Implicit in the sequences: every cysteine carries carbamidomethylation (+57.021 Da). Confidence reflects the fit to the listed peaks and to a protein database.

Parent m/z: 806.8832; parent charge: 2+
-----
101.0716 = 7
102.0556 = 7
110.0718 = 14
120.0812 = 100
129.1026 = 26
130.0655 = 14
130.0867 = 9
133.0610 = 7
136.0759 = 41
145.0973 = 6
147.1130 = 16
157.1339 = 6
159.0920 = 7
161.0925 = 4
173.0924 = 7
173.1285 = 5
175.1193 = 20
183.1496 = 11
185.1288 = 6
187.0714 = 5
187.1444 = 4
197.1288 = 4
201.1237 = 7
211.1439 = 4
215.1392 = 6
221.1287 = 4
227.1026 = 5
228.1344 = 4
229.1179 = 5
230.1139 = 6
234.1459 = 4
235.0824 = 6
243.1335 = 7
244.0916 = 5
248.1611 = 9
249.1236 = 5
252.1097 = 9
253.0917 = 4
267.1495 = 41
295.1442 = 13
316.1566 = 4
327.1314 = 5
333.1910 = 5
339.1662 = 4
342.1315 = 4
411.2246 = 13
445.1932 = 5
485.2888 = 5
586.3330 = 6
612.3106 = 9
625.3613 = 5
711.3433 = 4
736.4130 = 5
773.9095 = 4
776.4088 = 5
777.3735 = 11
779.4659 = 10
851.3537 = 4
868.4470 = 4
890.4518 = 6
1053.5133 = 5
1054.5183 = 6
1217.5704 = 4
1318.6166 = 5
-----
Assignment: FFTSDFNETIYTK [99%]
Modifications: none; Chemical formula: C76H105N15O24; Monoisotopic mass: 1611.7457 Da; Precursor error: +3.8 ppm; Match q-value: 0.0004
Marked peaks: [(102.0556, "immonium E"), (120.0812, "immonium F"), (129.1026, "y1-H2O"), (130.0867, "y1-NH3"), (136.0759, "immonium Y"), (147.1130, "y1"), (187.1444, "internal TI-CO"), (197.1288, "internal TI-H2O"), (215.1392, "internal TI"), (221.1287, "internal FT-CO"), (244.0916, "internal NE"), (248.1611, "y2"), (249.1236, "internal FT"), (267.1495, "a2"), (295.1442, "b2"), (411.2246, "y3"), (625.3613, "y5"), (868.4470, "y7"), (1217.5704, "y10"), (1318.6166, "y11")]

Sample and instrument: The sample comes from Arabidopsis thaliana. Digestion was done with trypsin. Measured on Q Exactive HF-X (HCD).